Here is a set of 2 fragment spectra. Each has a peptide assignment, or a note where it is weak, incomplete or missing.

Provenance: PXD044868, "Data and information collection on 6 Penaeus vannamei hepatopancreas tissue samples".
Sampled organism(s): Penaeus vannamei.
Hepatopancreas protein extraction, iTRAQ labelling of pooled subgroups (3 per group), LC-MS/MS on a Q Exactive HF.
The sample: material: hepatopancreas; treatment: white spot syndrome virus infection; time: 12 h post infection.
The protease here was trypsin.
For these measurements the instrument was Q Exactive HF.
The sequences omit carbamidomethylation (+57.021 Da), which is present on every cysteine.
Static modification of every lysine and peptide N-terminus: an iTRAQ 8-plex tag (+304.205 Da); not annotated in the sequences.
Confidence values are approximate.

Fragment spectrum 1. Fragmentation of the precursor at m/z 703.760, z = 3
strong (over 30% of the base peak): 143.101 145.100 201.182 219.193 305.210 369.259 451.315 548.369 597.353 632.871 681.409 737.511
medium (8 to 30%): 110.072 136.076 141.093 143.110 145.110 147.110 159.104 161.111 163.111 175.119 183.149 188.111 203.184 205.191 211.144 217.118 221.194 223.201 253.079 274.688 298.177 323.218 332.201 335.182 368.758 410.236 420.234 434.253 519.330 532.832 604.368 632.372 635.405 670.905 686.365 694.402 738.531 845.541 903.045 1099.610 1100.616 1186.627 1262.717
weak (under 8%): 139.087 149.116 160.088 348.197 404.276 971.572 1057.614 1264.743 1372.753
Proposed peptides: {"KPTEEAPISPK": "50%", "KPTEEAPLSPK": "50%"}
Assigned peaks, assuming the first:
mz,ion
274.69,y2²⁺
298.18,internal PIS
305.21,tag ion
369.26,b1²⁺
451.32,y1
532.83,b4²⁺
548.37,y2
597.35,b5²⁺
632.87,b6²⁺
635.41,y3
737.51,b1
845.54,y5
1264.74,b6
1372.75,y10

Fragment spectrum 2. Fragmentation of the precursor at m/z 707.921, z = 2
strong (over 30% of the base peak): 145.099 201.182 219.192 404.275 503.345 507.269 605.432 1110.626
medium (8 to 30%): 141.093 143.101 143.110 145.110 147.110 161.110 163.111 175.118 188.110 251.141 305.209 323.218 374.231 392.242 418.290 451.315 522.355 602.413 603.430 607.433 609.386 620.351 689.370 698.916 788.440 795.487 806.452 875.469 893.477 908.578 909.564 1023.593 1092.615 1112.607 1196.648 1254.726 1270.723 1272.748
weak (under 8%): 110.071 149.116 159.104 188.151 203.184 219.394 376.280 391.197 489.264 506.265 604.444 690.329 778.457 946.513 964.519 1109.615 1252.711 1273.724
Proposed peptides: {"SDISVSAK": "99%"}
Assigned peaks:
mz,ion
305.21,tag ion
392.24,b1
451.32,y1
489.26,b2-H2O
507.27,b2
522.36,y2
609.39,y3
620.35,b3
689.37,b4-H2O
698.92,precursor-H2O²⁺
778.46,y5-NH3
788.44,b5-H2O
795.49,y5
806.45,b5
875.47,b6-H2O
893.48,b6
908.58,y6
946.51,b7-H2O
964.52,b7
1023.59,y7